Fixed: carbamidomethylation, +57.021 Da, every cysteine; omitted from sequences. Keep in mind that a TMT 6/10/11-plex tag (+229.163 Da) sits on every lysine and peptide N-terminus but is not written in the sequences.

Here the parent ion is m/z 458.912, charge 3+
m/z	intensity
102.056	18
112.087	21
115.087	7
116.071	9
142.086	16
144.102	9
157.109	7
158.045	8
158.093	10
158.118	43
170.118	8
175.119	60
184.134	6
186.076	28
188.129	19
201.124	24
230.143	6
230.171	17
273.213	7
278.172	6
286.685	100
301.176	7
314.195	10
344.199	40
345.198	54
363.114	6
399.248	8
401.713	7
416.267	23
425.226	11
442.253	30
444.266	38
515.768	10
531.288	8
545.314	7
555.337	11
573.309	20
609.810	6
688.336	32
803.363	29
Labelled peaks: y1 (175.12) | y3++ (230.14) | y4++ (286.69) | y5++ (344.20) | y6++ (401.71) | y8++ (515.77) | b1 (345.20) | b2 (444.27) | b3 (573.31) | b4 (688.34) | b5 (803.36) | y1-H2O (157.11) | y1-NH3 (158.09) | y2-NH3 (314.20) | y3-NH3 (442.25) | y4-NH3 (555.34) | y4-NH3++ (278.17) | a2 (416.27) | a3 (545.31) | imm. E (102.06) | imm. R-NH3 (112.09) | whole tag (230.17)
First choice: DVEDDLQRR
Estimated probability: 99%
Explained intensity: 71%
Bonds covered: 7 of 8
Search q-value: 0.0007
Protein's organism: Mus musculus
Precursor neutral mass: 1373.714 Da

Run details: Organism of origin: Mus musculus. Conditions of this sample: strain: C57BL/6 background; material: tibialis anterior muscle; health: mixed: healthy and Duchenne muscular dystrophy models; time: 80 weeks of age; multiplexed genotypes: wild type, mdx, mdx52 (3 mice each); fraction: IEF fraction 27. Enzyme: trypsin. Measured on Q Exactive (HCD).